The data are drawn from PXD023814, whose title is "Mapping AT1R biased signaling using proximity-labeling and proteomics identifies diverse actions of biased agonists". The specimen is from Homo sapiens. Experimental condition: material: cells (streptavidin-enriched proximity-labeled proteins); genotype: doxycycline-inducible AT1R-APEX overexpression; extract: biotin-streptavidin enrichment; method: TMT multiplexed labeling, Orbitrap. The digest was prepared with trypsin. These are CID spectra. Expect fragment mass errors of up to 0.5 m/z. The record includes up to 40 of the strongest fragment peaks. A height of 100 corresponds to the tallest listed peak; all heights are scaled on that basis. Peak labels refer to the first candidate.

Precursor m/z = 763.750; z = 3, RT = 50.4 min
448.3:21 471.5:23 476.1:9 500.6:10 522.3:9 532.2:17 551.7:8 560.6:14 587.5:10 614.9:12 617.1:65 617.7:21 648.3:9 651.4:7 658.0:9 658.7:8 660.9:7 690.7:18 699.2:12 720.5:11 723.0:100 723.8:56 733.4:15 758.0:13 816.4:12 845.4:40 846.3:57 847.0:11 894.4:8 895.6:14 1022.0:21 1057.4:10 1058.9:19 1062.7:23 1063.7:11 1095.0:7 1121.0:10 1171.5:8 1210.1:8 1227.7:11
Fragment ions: y6 at 658.7, y8 at 894.4, y10 at 1062.7, y10++ at 532.2, y11++ at 560.6, y12++ at 617.1, y14++ at 723.0, b3 at 471.5, b7 at 845.4, b9 at 1057.4, b11 at 1227.7, b15++ at 816.4, y10 13C at 1063.7
Best candidate: [+229.1629]-AGLSGDDPDLGPAHVVTVIAR, probable, 90%
Formula: C97[13C]4H166N27[15N]O32
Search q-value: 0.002
From protein: Transmembrane protein 43 (TMEM43, Q9BTV4)
Measured neutral mass: 2288.228 Da